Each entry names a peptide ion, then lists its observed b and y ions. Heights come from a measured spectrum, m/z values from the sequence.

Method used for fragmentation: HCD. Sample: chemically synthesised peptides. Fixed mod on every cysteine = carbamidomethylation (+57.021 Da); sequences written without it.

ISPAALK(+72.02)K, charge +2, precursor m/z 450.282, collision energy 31
147.113; 17% [y1]
201.123; 24% [b2]
298.176; 1% [b3]
301.697; 1% [y5^2+]
347.229; 11% [y2]
350.224; 100% [y6^2+]
369.213; 2% [b4]
393.740; 7% [y7^2+]
440.250; 3% [b5]
460.313; 7% [y3]
531.350; 22% [y4]
553.334; 9% [b6]
602.387; 29% [y5]
699.440; 36% [y6]
786.472; 16% [y7]

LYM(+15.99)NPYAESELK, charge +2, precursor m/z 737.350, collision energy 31
147.113; 73% [y1]
260.197; 24% [y2]
277.155; 36% [b2]
389.239; 5% [y3]
476.271; 24% [y4]
538.233; 6% [b4]
605.314; 19% [y5]
635.286; 1% [b5]
676.351; 29% [y6]
680.808; 5% [y11^2+]
869.386; 4% [b7]
936.467; 100% [y8]
1050.510; 36% [y9]
1197.546; 20% [y10]
1360.609; 3% [y11]

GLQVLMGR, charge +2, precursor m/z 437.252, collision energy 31
171.113; 46% [b2]
175.119; 39% [y1]
232.140; 30% [y2]
238.636; 3% [y4^2+]
299.171; 48% [b3]
363.181; 57% [y3]
398.240; 4% [b4]
476.265; 73% [y4]
575.333; 100% [y5]
642.364; 4% [b6]
699.386; 1% [b7]
703.392; 53% [y6]
816.476; 1% [y7]

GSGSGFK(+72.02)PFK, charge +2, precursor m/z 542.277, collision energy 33
145.061; 25% [b2]
147.113; 59% [y1]
202.082; 3% [b3]
289.114; 3% [b4]
294.181; 15% [y2]
369.713; 4% [y5^2+]
391.234; 100% [y3]
398.224; 3% [y6^2+]
441.740; 4% [y7^2+]
493.204; 1% [b6]
591.350; 31% [y4]
738.419; 13% [y5]
795.440; 49% [y6]
882.472; 17% [y7]
939.493; 27% [y8]

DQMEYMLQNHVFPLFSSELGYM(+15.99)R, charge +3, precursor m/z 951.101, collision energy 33
175.119; 16% [y1]
244.093; 100% [b2]
322.154; 2% [y2]
375.133; 16% [b3]
485.218; 2% [y3]
504.176; 11% [b4]
542.239; 13% [y4]
655.323; 10% [y5]
658.321; 5% [y11^2+]
667.239; 5% [b5]
784.366; 6% [y6]
871.398; 10% [y7]
958.430; 17% [y8]
1105.498; 16% [y9]
1174.564; 3% [y19^2+]
1218.582; 4% [y10]
1239.085; 3% [y20^2+]
1304.605; 5% [y21^2+]
1315.635; 31% [y11]
1389.593; 5% [b11]
1462.703; 20% [y12]
1536.661; 7% [b12]
1561.772; 5% [y13]

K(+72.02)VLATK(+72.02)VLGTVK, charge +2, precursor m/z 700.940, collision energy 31
147.113; 16% [y1]
246.181; 15% [y2]
300.192; 91% [b2]
347.229; 7% [y3]
393.242; 1% [b6^2+]
404.250; 30% [y4]
408.763; 1% [y7^2+]
413.276; 41% [b3]
459.287; 4% [y8^2+]
484.313; 6% [b4]
494.806; 1% [y9^2+]
499.318; 2% [b8^2+]
517.334; 25% [y5]
527.829; 1% [b9^2+]
551.348; 2% [y10^2+]
585.361; 9% [b5]
616.403; 17% [y6]
785.477; 2% [b6]
816.519; 15% [y7]
884.545; 2% [b7]
917.567; 30% [y8]
988.604; 66% [y9]
997.629; 1% [b8]
1101.688; 100% [y10]
1200.756; 14% [y11]
1254.767; 1% [b11]

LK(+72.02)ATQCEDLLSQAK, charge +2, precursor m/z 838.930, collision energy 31
147.113; 30% [y1]
218.150; 31% [y2]
314.207; 100% [b2]
346.208; 14% [y3]
385.245; 43% [b3]
433.241; 80% [y4]
486.292; 3% [b4]
509.729; 5% [b8^2+]
546.325; 37% [y5]
646.811; 3% [y11^2+]
659.409; 16% [y6]
765.877; 9% [b13^2+]
774.381; 8% [b6]
774.436; 15% [y7]
782.388; 7% [y13^2+]
903.478; 14% [y8]
1018.451; 1% [b8]
1244.619; 29% [b10]
1363.652; 3% [y12]

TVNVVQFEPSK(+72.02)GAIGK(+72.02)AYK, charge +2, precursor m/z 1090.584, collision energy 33
147.113; 7% [y1]
201.123; 31% [b2]
310.176; 12% [y2]
315.166; 89% [b3]
381.213; 15% [y3]
414.235; 61% [b4]
513.303; 11% [b5]
581.329; 9% [y4]
632.351; 6% [y11^2+]
638.351; 51% [y5]
641.362; 3% [b6]
751.435; 23% [y6]
770.406; 4% [y13^2+]
788.430; 4% [b7]
822.472; 9% [y7]
879.493; 31% [y8]
917.473; 3% [b8]
1079.609; 11% [y9]
1166.642; 8% [y10]
1263.694; 100% [y11]
1392.737; 24% [y12]
1539.805; 23% [y13]
1667.864; 12% [y14]
1766.932; 8% [y15]

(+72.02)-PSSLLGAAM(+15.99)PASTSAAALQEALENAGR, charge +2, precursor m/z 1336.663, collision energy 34
175.119; 25% [y1]
344.145; 24% [b3]
457.229; 42% [b4]
570.313; 33% [b5]
627.335; 70% [b6]
698.372; 74% [b7]
769.409; 40% [b8]
1242.644; 16% [y12]
1400.713; 18% [y14]
1501.720; 14% [b16]
1501.760; 14% [y15]
1756.882; 100% [y18]